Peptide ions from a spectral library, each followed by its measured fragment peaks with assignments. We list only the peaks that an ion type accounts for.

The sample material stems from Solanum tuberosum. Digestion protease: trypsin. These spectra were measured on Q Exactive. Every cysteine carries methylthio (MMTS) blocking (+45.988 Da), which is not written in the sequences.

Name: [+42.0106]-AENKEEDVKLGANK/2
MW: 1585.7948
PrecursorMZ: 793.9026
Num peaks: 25
102.056 29 imm. E
114.056 23 b1
129.102 100 y1-H2O
147.110 22 y1
261.155 30 y2
332.193 11 y3
372.185 9 y4-NH3
389.215 43 y4
468.213 10 b4-NH3
502.295 38 y5
596.261 14 b5-H2O
597.245 8 b5-NH3
614.285 19 b5
615.833 8 y11 2+
630.390 24 y6
672.860 10 y12 2+
728.382 11 y13-H2O 2+
729.466 24 y7
743.317 9 b6
785.394 20 parent-NH3 2+
858.347 15 b7
973.527 22 y9
1084.557 14 y10-H2O
1102.575 37 y10
1230.673 8 y11
Certainty: very high, 99%

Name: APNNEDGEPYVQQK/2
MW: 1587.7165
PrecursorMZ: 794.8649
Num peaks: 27
141.102 37 a2
147.112 33 y1
169.098 24 b2
228.135 11 int. VQ
233.129 13 int. PY-CO
258.140 39 y2-NH3
261.124 18 int. PY
283.137 10 b3
326.145 17 int. PNN
360.194 13 int. PYV
386.199 33 y3-NH3
397.182 11 b4
403.231 26 y3
455.189 18 int. PNNE
488.251 15 int. PYVQ
502.297 28 y4
526.226 15 b5
570.214 14 int. PNNED
641.249 8 b6
759.348 9 y13 2+
762.414 100 y6
827.314 15 b8
948.479 24 y8
1063.506 25 y9
1192.546 8 y10
1306.590 10 y11
1420.630 8 y12
Certainty: very high, 99%

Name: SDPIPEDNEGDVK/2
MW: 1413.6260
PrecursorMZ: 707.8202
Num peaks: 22
129.102 17 y1-H2O
147.112 11 y1
183.150 72 int. PI-CO
199.107 6 int. PE-CO
211.145 17 int. PI
227.104 7 int. PE
246.180 14 y2
272.121 3 a3
300.120 63 b3
385.209 12 a4
413.204 8 b4
418.230 7 y4
456.172 3 int. PEDN
501.723 10 y9 2+
547.273 3 y5
585.214 6 int. PEDNE
661.317 9 y6
776.341 10 y7
905.385 6 y8
984.422 6 y9-H2O
1002.438 100 y9
1115.521 2 y10
Certainty: very high, 99%

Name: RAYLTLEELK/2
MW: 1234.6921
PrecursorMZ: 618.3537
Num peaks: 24
102.056 52 imm. E
129.101 100 y1-H2O
130.085 64 y1-NH3
136.077 11 imm. Y
147.114 98 y1
215.139 10 int. LT
243.136 9 int. LE
260.195 54 y2
389.239 8 y3
504.294 9 b4
518.284 6 y4
587.329 12 b5-H2O
605.340 23 b5
609.846 5 parent-NH3 2+
690.432 10 a6
718.424 33 b6
819.472 15 a7
830.445 7 b7-NH3
847.467 58 b7
948.515 41 a8
959.489 8 b8-NH3
976.510 100 b8
1061.601 17 a9
1089.594 20 b9
Certainty: very high, 99%